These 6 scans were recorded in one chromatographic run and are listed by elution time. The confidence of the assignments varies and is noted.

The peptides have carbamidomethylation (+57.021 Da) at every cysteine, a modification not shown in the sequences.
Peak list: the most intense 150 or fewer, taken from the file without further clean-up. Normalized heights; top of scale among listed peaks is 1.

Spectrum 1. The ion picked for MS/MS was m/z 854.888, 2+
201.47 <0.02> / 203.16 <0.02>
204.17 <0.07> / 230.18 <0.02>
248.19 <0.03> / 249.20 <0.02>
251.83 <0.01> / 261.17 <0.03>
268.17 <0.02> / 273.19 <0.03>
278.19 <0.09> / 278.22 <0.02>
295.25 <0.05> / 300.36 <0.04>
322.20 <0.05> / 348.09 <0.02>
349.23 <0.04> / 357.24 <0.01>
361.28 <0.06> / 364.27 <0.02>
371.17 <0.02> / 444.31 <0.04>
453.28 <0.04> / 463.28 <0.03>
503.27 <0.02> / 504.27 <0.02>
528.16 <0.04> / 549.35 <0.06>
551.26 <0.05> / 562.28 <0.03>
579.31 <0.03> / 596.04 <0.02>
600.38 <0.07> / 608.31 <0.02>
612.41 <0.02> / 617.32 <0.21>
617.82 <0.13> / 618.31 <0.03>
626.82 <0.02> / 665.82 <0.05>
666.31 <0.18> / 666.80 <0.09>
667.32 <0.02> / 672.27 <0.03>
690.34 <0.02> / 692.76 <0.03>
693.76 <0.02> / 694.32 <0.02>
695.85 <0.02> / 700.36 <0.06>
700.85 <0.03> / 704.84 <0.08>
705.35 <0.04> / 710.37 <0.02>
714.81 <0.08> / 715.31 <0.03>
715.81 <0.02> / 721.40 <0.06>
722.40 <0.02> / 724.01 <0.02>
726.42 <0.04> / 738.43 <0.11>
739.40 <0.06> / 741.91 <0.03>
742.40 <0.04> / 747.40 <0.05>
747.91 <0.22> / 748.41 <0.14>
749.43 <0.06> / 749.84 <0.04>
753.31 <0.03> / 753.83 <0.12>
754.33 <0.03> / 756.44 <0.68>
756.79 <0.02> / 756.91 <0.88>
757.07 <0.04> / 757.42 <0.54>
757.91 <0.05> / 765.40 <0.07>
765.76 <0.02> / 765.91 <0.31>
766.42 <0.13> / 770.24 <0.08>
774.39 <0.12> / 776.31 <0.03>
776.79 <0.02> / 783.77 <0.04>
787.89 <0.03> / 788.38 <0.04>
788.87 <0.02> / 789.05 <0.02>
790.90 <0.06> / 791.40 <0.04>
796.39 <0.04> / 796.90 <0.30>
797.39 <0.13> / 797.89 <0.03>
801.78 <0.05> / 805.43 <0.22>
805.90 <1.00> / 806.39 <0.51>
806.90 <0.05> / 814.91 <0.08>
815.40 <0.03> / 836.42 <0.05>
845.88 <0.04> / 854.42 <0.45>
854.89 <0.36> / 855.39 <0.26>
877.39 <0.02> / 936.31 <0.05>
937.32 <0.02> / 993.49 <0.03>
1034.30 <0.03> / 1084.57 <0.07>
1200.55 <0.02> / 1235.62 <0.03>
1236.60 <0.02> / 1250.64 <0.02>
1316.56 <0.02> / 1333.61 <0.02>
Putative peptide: K(+4)R(+6)S(ph)SS(ph)EDAESLAPR(+6) (0.40); or K(+4)R(+6)S(ph)S(ph)SEDAESLAPR(+6) (0.30); or K(+4)R(+6)SS(ph)S(ph)EDAESLAPR(+6) (0.15)
Localization is not certain.
Annotated peaks, taking the likeliest candidate:
261.17,y2-17
278.19,y2
278.22,b2-17
295.25,b2
349.23,y3
364.27,b3-98
549.35,y5
618.31,b5-98
667.32,b12-98^2
672.27,b11-17^2
749.43,y7
805.90,precursor-98^2
806.39,precursor-98^2+i
806.90,precursor-98^2+2i
845.88,precursor-18^2
854.89,precursor^2
855.39,precursor^2+i
993.49,y9
1316.56,y12-98
1333.61,b12-98

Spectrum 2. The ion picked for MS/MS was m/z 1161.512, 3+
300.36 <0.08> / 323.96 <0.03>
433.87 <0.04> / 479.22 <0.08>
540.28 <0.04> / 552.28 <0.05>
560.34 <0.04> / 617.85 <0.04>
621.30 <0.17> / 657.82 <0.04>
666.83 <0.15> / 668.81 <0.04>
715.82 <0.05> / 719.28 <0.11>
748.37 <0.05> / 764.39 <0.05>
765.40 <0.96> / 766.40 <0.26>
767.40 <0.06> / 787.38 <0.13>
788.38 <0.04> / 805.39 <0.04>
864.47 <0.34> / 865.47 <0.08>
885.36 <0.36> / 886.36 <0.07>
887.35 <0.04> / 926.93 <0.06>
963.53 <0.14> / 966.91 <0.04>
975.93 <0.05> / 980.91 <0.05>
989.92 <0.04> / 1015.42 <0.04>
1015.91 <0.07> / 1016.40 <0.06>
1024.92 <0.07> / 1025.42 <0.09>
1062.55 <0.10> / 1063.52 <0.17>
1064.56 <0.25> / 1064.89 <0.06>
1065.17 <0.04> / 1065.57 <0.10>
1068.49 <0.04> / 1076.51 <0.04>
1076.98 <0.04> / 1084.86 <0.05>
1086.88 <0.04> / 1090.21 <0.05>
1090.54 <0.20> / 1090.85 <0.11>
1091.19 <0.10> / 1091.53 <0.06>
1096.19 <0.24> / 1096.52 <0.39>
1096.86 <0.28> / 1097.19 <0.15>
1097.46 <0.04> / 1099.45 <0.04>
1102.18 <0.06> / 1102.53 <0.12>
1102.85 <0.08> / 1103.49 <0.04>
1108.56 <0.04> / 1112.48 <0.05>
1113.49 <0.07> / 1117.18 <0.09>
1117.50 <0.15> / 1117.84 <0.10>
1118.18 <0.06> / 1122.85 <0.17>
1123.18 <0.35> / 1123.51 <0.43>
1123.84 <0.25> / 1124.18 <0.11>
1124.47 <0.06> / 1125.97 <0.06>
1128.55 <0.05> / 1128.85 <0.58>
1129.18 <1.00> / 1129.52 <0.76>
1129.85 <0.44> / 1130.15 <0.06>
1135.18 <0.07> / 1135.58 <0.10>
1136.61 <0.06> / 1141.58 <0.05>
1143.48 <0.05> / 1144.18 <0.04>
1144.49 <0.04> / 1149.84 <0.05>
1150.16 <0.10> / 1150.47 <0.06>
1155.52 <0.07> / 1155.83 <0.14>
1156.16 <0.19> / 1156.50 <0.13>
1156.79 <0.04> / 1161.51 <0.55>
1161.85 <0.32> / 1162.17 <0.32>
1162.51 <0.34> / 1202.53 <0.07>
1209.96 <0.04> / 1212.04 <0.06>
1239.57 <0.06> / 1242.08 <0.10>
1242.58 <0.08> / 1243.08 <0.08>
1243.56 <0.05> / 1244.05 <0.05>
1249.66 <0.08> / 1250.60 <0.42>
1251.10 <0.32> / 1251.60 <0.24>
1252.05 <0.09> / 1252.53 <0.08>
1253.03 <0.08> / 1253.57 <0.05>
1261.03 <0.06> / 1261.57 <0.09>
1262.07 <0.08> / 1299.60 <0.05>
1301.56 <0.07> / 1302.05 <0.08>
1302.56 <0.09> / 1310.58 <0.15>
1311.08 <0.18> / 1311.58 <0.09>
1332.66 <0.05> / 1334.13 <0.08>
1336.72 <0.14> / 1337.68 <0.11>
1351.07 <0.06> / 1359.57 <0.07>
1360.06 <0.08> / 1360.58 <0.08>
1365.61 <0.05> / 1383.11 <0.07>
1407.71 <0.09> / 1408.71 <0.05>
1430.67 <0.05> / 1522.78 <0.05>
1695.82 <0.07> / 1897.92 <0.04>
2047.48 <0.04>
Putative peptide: SSSQR(+6)S(ph)PS(ph)PGPNHTSNSSNASNATVVPQNSSAR(+6) (0.65); or S(ph)SSQR(+6)SPS(ph)PGPNHTSNSSNASNATVVPQNSSAR(+6) (0.10)
Localization is not certain.
Annotated peaks, taking the likeliest candidate:
540.28,y5
552.28,b5
621.30,b6-98
719.28,b6
748.37,y7-17
765.40,y7
766.40,y7+i
767.40,y7+2i
864.47,y8
865.47,y8+i
885.36,b8-98
886.36,b8-98+i
963.53,y9
1024.92,b20-98^2
1025.42,b20-98^2+i
1064.56,y10
1065.57,y10+i
1103.49,y31^3
1128.85,precursor-98^3
1129.18,precursor-98^3+i
1129.52,precursor-98^3+2i
1129.85,precursor-98^3+3i
1155.52,precursor-18^3
1155.83,precursor-17^3
1156.16,precursor-17^3+i
1156.50,precursor-17^3+2i
1161.51,precursor^3
1161.85,precursor^3+i
1162.17,precursor^3+2i
1162.51,precursor^3+3i
1209.96,b23^2
1242.08,y25-17^2
1242.58,y25-17^2+i
1243.08,y25-17^2+2i
1249.66,y12
1250.60,y25^2
1251.10,y25^2+i
1251.60,y25^2+2i
1261.03,b25-98^2
1310.58,b26-98^2
1311.08,b26-98^2+i
1311.58,b26-98^2+2i
1336.72,y13
1351.07,b26-17^2
1359.57,b26^2
1360.06,b26^2+i
1407.71,y14
1408.71,y14+i
1695.82,y17

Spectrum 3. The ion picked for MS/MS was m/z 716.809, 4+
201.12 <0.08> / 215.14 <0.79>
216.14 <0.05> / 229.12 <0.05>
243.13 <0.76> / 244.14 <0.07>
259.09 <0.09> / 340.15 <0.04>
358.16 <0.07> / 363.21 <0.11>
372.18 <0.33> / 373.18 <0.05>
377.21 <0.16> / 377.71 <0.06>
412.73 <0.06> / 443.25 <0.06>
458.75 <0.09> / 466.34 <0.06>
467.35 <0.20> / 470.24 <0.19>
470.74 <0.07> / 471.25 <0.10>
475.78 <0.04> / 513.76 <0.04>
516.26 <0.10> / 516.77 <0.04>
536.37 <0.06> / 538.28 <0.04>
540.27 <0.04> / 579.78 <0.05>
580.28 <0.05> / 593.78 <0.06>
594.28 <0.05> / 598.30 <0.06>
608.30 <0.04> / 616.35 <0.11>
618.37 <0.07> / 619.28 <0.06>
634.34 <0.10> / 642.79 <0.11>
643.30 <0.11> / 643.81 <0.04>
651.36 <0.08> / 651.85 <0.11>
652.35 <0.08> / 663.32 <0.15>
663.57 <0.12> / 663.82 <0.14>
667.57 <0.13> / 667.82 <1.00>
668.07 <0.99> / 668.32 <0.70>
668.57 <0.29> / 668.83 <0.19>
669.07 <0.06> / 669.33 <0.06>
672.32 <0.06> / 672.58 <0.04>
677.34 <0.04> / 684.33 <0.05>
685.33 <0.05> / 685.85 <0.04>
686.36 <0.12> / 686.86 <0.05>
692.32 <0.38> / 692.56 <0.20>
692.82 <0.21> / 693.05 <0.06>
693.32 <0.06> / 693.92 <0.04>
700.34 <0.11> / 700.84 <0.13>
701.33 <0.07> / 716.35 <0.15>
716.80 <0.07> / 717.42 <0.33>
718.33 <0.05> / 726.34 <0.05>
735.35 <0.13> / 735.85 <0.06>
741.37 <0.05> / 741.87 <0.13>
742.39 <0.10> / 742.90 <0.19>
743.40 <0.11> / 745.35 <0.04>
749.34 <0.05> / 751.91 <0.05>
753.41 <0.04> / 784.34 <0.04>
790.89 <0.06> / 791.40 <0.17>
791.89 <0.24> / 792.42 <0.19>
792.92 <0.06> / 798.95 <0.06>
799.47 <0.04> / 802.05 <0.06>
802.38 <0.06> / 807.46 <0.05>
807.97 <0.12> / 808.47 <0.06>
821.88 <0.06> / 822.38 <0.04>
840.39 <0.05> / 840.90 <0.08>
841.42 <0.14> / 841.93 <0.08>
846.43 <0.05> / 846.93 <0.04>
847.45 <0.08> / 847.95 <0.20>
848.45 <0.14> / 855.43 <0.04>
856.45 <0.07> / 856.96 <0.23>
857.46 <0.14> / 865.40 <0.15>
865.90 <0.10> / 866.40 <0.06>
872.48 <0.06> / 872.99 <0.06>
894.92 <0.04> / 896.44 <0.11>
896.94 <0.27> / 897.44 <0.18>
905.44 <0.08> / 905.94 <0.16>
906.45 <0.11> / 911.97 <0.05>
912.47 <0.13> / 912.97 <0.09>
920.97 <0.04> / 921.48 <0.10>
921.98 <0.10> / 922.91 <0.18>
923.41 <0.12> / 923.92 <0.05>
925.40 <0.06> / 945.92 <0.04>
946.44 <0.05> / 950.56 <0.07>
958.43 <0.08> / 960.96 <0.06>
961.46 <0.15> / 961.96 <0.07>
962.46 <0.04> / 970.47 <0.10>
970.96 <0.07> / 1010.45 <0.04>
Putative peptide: R(+6)LPQDHADSCVVS(ph)S(ph)DDEELSR(+6)DR(+6) (0.40); or R(+6)LPQDHADS(ph)CVVS(ph)SDDEELSR(+6)DR(+6) (0.20); or R(+6)LPQDHADS(ph)CVVSS(ph)DDEELSR(+6)DR(+6) (0.20)
Localization is not certain.
Annotated peaks, taking the likeliest candidate:
377.21,b6^2
377.71,b6^2+i
412.73,b7^2
458.75,y7^2
470.24,b8^2
470.74,b8^2+i
513.76,b9^2
516.26,y8^2
516.77,y8^2+i
593.78,b10^2
594.28,b10^2+i
616.35,b5
643.30,b11^2
643.81,b11^2+i
684.33,b12-17^2
692.32,precursor-98^4
716.80,precursor^4
753.41,b6

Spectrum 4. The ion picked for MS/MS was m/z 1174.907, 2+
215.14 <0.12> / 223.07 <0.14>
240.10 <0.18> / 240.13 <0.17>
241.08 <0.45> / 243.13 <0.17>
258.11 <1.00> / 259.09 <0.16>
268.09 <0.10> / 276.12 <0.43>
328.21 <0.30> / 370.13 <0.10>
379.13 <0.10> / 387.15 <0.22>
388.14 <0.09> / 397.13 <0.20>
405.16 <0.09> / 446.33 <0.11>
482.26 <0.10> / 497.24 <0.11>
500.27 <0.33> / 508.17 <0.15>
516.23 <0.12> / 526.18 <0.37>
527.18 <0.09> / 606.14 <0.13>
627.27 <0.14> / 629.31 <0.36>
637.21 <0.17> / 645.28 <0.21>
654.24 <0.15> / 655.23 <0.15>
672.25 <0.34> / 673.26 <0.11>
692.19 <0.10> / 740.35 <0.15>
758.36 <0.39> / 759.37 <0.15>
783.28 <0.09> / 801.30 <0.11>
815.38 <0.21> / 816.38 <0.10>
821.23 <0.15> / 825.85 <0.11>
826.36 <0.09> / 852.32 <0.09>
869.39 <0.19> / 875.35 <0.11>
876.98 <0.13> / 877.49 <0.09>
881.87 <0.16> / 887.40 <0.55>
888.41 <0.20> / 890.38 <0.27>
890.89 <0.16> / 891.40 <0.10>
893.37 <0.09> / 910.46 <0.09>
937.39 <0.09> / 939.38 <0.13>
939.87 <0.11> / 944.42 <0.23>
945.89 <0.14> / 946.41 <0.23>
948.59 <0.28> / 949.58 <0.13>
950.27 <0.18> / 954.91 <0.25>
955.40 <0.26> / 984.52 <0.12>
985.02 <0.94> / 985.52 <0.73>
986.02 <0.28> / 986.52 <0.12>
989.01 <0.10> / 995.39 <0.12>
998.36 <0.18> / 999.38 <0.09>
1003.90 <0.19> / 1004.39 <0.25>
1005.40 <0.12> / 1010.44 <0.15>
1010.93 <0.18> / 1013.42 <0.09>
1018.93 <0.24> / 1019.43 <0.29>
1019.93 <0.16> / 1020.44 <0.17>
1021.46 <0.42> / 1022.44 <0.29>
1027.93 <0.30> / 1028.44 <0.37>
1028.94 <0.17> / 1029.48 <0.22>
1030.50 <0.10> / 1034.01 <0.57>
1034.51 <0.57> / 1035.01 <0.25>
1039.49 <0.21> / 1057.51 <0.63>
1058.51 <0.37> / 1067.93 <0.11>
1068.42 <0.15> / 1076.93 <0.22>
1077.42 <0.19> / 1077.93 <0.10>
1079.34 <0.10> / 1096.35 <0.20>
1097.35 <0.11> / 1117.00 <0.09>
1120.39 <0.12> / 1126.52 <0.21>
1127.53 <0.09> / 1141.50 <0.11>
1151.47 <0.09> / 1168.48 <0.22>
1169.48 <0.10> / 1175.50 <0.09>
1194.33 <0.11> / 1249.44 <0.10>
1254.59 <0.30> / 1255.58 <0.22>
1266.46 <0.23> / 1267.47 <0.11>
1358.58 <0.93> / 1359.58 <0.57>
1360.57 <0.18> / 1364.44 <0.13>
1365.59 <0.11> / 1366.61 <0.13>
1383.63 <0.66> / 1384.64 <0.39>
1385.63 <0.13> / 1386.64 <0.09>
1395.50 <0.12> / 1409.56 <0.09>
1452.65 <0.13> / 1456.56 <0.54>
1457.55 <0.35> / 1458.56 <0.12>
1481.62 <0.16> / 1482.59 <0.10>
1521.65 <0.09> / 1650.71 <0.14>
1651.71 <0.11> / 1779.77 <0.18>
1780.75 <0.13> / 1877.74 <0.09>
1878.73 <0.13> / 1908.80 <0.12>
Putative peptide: LEKEEEEGIS(ph)QES(ph)S(ph)EEEQ (0.98)
Annotated peaks:
215.14,a2
243.13,b2
258.11,y2-18
259.09,y2-17
276.12,y2
388.14,y3-17
405.16,y3
482.26,b4-18
500.27,b4
516.23,int. EKEE
629.31,b5
740.35,b6-18
758.36,b6
759.37,b6+i
869.39,b7-18
887.40,b7
888.41,b7+i
944.42,b8
1039.49,b9-18
1057.51,b9
1058.51,b9+i
1126.52,b10-98
1127.53,b10-98+i
1194.33,y9-98
1254.59,b11-98
1255.58,b11-98+i
1364.44,y11-98
1383.63,b12-98
1384.64,b12-98+i

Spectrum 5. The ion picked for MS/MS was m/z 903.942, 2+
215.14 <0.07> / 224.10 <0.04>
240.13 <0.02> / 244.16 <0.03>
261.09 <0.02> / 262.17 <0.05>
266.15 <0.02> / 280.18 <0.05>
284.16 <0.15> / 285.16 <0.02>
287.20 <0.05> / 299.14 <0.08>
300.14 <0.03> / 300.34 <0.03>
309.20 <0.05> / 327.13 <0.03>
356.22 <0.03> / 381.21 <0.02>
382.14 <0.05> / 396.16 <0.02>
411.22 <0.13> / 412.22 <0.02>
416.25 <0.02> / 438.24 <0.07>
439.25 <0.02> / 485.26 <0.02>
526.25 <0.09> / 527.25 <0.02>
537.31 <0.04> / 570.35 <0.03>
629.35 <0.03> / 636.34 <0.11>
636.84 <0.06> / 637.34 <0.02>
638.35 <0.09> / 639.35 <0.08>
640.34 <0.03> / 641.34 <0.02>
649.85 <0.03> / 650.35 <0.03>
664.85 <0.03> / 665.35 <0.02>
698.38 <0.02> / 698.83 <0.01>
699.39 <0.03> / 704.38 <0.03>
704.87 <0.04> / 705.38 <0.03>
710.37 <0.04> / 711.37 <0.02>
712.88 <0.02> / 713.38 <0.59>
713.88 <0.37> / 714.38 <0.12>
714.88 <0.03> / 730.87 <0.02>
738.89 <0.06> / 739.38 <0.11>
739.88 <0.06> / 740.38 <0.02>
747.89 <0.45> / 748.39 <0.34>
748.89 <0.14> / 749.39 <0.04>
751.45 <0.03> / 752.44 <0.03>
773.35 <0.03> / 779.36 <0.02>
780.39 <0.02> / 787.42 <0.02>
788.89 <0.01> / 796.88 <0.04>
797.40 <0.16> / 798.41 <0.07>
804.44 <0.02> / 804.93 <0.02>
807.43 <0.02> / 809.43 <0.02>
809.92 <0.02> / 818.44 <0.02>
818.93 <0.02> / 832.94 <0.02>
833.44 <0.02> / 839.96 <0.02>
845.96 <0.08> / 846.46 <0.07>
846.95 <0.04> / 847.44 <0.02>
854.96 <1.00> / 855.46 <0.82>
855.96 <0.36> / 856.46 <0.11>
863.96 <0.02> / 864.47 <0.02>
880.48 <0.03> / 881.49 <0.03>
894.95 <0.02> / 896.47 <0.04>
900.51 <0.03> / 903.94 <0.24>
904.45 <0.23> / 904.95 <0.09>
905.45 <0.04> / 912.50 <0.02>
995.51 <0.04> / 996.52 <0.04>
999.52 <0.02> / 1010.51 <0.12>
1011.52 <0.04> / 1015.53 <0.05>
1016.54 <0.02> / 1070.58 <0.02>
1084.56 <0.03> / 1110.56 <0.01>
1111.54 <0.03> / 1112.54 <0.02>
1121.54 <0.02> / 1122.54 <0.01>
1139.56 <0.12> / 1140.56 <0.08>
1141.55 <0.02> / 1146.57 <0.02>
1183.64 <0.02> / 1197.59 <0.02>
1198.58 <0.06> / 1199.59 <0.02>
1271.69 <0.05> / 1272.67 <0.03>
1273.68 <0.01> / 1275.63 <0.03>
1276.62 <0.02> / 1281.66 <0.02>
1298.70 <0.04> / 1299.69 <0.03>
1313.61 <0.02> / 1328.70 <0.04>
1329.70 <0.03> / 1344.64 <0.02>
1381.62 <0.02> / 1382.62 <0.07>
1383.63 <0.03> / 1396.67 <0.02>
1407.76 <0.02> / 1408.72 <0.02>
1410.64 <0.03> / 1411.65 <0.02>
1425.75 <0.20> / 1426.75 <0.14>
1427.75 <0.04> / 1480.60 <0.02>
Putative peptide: TLS(ph)PGK(+4)ENVSALDMEK(+4) (0.99)
Annotated peaks:
215.14,b2
261.09,int. ME
262.17,y2-18
280.18,y2
284.16,b3-98
285.16,b3-98+i
287.20,int. PGK(+4)
381.21,b4-98
382.14,b3
411.22,y3
412.22,y3+i
416.25,int. PGK(+4)E
438.24,b5-98
439.25,b5-98+i
526.25,y4
527.25,y4+i
570.35,b6-98
629.35,int. PGK(+4)ENV
636.34,y11^2
636.84,y11^2+i
637.34,y11^2+2i
649.85,b13-98^2
650.35,b13-98^2+i
664.85,y12^2
665.35,y12^2+i
698.83,b13^2
699.39,b7-98
704.38,y13-18^2
704.87,y13-17^2
710.37,y6
711.37,y6+i
713.38,y13^2
713.88,y13^2+i
714.38,y13^2+2i
714.88,y13^2+3i
747.89,y14-98^2
748.39,y14-98^2+i
748.89,y14-98^2+2i
749.39,y14-98^2+3i
779.36,b7-18
796.88,y14^2
797.40,y7
798.41,y7+i
804.44,y15-98^2
854.96,precursor-98^2
855.46,precursor-98^2+i
855.96,precursor-98^2+2i
856.46,precursor-98^2+3i
894.95,precursor-18^2
896.47,y8
903.94,precursor^2
904.45,precursor^2+i
904.95,precursor^2+2i
905.45,precursor^2+3i
912.50,b9-98
1010.51,y9
1011.52,y9+i
1070.58,b11-98
1121.54,y10-18
1122.54,y10-18+i
1139.56,y10
1140.56,y10+i
1271.69,y11
1328.70,y12
1329.70,y12+i
1396.67,b13
1408.72,y13-17
1425.75,y13
1426.75,y13+i
1427.75,y13+2i

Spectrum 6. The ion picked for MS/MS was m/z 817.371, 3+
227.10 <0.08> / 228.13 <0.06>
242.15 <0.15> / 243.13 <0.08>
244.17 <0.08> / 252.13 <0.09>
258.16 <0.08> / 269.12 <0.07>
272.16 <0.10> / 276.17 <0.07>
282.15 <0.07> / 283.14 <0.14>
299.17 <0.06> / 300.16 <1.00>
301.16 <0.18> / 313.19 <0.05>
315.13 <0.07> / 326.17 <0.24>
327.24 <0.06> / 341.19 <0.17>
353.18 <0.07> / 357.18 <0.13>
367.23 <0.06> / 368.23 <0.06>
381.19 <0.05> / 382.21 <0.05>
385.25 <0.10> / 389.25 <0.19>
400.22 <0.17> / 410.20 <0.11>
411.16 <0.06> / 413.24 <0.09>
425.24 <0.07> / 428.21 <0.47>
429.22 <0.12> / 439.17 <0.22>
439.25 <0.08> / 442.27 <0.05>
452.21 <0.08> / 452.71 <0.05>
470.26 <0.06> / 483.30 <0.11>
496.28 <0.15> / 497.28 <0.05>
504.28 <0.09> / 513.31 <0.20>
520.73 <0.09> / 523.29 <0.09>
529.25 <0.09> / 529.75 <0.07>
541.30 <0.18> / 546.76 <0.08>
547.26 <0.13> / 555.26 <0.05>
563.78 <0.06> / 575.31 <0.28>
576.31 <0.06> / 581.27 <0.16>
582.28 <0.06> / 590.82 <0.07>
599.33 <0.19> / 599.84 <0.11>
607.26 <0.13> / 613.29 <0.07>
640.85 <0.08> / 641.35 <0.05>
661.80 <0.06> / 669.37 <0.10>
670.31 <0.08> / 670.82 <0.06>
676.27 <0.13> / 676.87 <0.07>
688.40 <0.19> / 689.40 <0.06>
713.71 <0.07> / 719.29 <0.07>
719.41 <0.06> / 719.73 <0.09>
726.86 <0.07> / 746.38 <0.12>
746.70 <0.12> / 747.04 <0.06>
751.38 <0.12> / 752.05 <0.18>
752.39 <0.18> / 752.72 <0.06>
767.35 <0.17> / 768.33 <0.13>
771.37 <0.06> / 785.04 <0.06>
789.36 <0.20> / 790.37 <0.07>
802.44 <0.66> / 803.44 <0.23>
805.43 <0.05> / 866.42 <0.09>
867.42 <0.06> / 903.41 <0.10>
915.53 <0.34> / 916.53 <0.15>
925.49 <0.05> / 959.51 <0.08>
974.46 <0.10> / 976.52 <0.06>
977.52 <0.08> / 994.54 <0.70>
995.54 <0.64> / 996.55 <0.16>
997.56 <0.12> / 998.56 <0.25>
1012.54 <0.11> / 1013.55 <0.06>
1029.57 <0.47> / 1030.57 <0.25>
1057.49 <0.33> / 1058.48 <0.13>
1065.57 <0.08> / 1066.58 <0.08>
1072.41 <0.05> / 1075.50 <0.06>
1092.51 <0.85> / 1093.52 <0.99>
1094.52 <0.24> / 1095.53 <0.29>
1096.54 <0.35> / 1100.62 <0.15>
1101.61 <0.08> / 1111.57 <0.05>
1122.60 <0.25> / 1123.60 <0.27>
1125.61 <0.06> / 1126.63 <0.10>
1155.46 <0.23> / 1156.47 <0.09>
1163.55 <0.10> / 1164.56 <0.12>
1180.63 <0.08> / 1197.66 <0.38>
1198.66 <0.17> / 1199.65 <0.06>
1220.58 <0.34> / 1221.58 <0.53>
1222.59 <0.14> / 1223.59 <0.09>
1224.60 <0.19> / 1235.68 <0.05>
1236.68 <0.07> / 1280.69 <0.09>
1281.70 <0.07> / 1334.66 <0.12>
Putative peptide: TRT(ph)PAS(ph)INAT(ph)PANINLADLTR (0.90); or T(ph)RTPAS(ph)INAT(ph)PANINLADLTR (0.05)
Localization is not certain.
Annotated peaks, taking the likeliest candidate:
258.16,b2
276.17,y2
283.14,int. PAN
299.17,int. INA
300.16,int. LAD
301.16,int. LAD+i
341.19,b3-98
389.25,y3
413.24,int. LADL
439.17,b3
452.21,b8-98^2
452.71,b8-98^2+i
504.28,y4
575.31,y5
576.31,y5+i
590.82,y11-17^2
599.33,y11^2
599.84,y11^2+i
607.26,b5
640.85,y12-98^2
641.35,y12-98^2+i
688.40,y6
719.29,b13-98^2
789.36,b7-98
802.44,y7
803.44,y7+i
903.41,b8-98
915.53,y8
916.53,y8+i
1012.54,y9-17
1013.55,y9-17+i
1029.57,y9
1030.57,y9+i
1072.41,b9
1100.62,y10
1101.61,y10+i
1155.46,b10-98
1156.47,b10-98+i
1180.63,y11-17
1197.66,y11
1198.66,y11+i
1280.69,y12-98
1281.70,y12-98+i

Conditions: The sample material stems from Homo sapiens. Proteins were cut into peptides with trypsin. Recorded with HCD fragmentation (instrument: Q Exactive HF-X).